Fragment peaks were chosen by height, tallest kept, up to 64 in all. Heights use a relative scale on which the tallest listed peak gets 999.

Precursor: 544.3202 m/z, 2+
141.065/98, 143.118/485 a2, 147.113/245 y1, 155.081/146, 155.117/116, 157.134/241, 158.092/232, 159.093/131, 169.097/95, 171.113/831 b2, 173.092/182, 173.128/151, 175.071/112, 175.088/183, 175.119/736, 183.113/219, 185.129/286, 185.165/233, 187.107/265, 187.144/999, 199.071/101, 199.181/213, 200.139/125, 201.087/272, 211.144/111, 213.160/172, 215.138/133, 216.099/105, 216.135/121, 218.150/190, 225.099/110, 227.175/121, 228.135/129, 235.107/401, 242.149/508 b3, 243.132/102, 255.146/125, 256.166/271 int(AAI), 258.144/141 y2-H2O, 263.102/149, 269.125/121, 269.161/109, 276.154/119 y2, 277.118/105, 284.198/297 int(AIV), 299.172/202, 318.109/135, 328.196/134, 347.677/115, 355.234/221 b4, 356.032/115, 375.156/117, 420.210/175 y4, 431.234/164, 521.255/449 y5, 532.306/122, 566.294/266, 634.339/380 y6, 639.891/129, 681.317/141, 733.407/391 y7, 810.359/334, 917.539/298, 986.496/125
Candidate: VAAIVLTGSEK
ID confidence: 0.99
PTMs: none | Chemical formula: C48H86N12O16 | Calculated mass: 1086.6285 Da | Mass error: -2.4 ppm | Share of listed intensity explained: 31% | Cleavages seen: 8 of 10 | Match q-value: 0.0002 | Source protein: Probable enoyl-CoA hydratase, mitochondrial (MMYC01_204105, A0A175WBW3) | Position in protein: 90-100 | Precursor neutral mass: 1086.626 Da

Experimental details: The sample was taken from Madurella mycetomatis. Conditions of this sample: strain: MM55; material: mycelia; treatment: iron limitation; time: 7 days; medium: iron-deplete yeast nitrogen base with glucose and glutamine, pH 6.5; extract: SDS lysate, FASP tryptic digest. Proteins were cut into peptides with trypsin. Instrument used: Q Exactive. Fragmentation used: HCD.